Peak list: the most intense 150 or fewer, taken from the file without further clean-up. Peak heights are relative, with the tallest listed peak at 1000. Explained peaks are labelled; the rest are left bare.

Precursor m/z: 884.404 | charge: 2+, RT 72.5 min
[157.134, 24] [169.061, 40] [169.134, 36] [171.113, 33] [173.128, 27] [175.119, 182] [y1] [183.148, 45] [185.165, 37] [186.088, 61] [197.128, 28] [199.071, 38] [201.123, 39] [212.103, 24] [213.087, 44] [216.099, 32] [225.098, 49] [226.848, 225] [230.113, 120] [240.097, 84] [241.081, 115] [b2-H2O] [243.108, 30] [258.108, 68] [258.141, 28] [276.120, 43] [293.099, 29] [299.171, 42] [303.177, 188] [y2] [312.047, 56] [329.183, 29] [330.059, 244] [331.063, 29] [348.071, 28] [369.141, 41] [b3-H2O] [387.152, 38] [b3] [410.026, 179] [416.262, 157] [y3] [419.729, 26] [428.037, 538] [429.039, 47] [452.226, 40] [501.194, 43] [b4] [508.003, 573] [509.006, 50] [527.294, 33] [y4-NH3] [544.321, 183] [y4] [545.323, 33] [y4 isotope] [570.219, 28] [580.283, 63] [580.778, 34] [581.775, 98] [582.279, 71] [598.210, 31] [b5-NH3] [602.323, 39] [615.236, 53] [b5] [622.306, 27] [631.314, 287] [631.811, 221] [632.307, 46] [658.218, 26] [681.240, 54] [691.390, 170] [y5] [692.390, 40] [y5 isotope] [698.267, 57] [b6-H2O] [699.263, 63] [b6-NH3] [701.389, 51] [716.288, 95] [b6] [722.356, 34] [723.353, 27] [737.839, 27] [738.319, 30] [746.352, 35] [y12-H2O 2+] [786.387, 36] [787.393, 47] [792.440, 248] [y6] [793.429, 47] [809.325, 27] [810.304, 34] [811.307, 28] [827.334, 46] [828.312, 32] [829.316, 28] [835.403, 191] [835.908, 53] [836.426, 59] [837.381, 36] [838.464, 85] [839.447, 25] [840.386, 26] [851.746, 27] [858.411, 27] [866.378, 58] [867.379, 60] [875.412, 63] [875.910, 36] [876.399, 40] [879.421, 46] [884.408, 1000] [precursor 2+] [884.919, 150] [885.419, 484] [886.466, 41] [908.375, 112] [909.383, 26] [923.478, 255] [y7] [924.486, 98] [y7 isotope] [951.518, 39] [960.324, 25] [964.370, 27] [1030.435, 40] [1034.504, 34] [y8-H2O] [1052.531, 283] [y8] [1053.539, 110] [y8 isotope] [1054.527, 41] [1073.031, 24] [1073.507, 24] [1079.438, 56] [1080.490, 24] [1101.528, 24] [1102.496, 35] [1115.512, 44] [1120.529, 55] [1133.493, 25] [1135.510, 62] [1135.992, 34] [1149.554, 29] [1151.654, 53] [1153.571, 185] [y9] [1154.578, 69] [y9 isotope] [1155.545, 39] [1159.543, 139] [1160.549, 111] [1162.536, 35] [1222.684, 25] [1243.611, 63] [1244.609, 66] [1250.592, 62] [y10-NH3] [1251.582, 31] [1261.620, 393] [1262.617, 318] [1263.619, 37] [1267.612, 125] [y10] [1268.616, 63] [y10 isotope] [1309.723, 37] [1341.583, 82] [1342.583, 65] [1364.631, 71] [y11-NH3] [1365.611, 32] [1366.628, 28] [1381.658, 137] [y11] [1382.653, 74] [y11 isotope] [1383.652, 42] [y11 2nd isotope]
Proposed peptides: {"[Acetyl]-SEQNNTEMTFQIQR": "98%"}
Theoretical neutral mass: 1766.7894 Da | Backbone bonds with an ion: 11 of 13 | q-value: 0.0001 | Source protein: Protein-export protein SecB (secB, P0AG88) | Species: Escherichia coli | Observed mass: 1766.793 Da | Order not shown by the fragments: S1-Q3

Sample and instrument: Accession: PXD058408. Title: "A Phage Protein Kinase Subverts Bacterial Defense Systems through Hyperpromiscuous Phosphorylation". The sample was taken from Escherichia coli. The sample: material: cells. Peptides were produced with trypsin as the protease. Peptides were fragmented with HCD.